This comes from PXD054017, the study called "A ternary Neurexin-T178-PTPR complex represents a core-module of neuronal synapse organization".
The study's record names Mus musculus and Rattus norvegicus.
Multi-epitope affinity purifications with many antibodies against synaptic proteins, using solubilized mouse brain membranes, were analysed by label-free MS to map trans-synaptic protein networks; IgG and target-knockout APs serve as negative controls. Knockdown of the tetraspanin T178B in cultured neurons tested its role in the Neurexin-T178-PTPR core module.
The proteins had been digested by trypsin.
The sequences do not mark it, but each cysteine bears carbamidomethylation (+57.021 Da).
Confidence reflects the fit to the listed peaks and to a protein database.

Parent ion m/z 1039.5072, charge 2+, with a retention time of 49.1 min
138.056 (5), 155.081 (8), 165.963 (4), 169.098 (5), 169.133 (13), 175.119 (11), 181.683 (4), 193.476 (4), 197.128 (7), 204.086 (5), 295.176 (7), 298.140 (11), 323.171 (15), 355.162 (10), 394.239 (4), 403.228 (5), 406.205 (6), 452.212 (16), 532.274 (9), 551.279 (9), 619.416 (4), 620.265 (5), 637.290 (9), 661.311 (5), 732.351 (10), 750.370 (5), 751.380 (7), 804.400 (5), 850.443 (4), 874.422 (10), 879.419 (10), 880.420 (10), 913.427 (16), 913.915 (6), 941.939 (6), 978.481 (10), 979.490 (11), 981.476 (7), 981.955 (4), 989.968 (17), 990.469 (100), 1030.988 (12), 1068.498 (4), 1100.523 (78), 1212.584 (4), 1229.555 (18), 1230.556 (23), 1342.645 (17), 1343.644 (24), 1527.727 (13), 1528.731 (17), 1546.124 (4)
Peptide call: VPGPAEGQLEPEAAAEEVER [0.99]
Chemical formula: C88H140N24O34 | Intensity explained: 61% | Backbone bonds with an ion: 12 of 19 | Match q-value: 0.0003 | Neutral mass: 2077.000 Da
Assignments: internal PG at 155.08, internal PA at 169.10, a2 at 169.13, y1 at 175.12, b2 at 197.13, internal PAE at 298.14, internal PGPA at 323.17, internal GPAE at 355.16, y3 at 403.23, internal PGPAE at 452.21, y4 at 532.27, b6 at 551.28, y5 at 661.31, y6 at 732.35, y8 at 874.42, b10 at 978.48, b10 iso1 at 979.49, y19++ at 989.97, precursor-NH3++ at 1030.99, y10 at 1100.52, y11 at 1229.56, y11 iso1 at 1230.56, y12 at 1342.65, y12 iso1 at 1343.64, y14 at 1527.73, b16-H2O at 1528.73